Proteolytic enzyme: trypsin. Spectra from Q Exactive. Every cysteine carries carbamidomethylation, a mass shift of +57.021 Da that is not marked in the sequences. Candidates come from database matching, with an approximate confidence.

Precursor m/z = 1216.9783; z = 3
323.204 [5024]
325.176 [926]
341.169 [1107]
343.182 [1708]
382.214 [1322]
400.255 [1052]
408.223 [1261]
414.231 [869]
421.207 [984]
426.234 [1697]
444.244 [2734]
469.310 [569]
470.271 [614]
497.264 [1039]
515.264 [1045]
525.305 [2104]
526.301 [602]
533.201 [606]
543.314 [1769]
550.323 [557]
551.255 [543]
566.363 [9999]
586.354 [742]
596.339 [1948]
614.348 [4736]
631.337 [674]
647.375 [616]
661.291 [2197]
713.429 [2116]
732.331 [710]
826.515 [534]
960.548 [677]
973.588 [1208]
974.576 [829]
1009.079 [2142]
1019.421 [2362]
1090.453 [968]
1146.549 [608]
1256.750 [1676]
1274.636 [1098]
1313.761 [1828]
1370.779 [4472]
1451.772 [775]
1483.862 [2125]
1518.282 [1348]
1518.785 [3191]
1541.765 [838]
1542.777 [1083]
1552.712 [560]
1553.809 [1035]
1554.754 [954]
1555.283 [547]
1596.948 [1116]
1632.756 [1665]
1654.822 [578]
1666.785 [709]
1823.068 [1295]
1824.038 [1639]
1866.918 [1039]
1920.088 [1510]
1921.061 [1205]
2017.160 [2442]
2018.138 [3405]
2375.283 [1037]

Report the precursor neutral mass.
That works out to 3647.913 Da: (m/z − 1.00728) × 3.

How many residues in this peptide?
The peptide is 34 residues long.

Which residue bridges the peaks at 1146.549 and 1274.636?
The distance between the peaks is 128.087, which fits the residue mass of lysine (K), 128.095.

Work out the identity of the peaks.
469.310 -> y4+; 566.363 -> y5+; 713.429 -> y6+; 826.515 -> y7+; 973.588 -> y8+; 1256.750 -> y11+; 1313.761 -> y12+; 1370.779 -> y13+; 1483.862 -> y14+; 1596.948 -> y15+; 1823.068 -> y17+; 1920.088 -> y18+; 960.548 -> y18++; 2017.160 -> y19+; 1009.079 -> y19++; 2375.283 -> y22+; 1518.282 -> y28++; 1553.809 -> y29++; 444.244 -> b4+; 543.314 -> b5+; 614.348 -> b6+; 1146.549 -> b11+; 1274.636 -> b12+; 1632.756 -> b15+; 426.234 -> b4-H2O+; 525.305 -> b5-H2O+; 596.339 -> b6-H2O+; 586.354 -> a6+; 323.204 -> internal PPK; 400.255 -> internal KTVA; 414.231 -> internal SKPT; 421.207 -> internal PPPE; 533.201 -> internal PSTCS; 550.323 -> internal PPELL; 647.375 -> internal PPPELL; 661.291 -> internal PSTCSK; 1518.785 -> y28++ 13C

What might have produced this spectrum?
VDKTVAPSTCSKPTCPPPELLGGPSVFIFPPKPK, probability 0.99

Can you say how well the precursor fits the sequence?
Compared with the calculated m/z (1216.9771), the error amounts to +1.0 ppm.

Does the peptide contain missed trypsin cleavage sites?
The sequence shows 1: after K3.

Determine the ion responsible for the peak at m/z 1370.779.
Peak at m/z 1370.779, assigned y13+: the last 13 residues (GGPSVFIFPPKPK), charge 1+.

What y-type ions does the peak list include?
y4, y5, y6, y7, y8, y11, y12, y13, y14, y15, y17, y18, y19, y22, y28 and y29.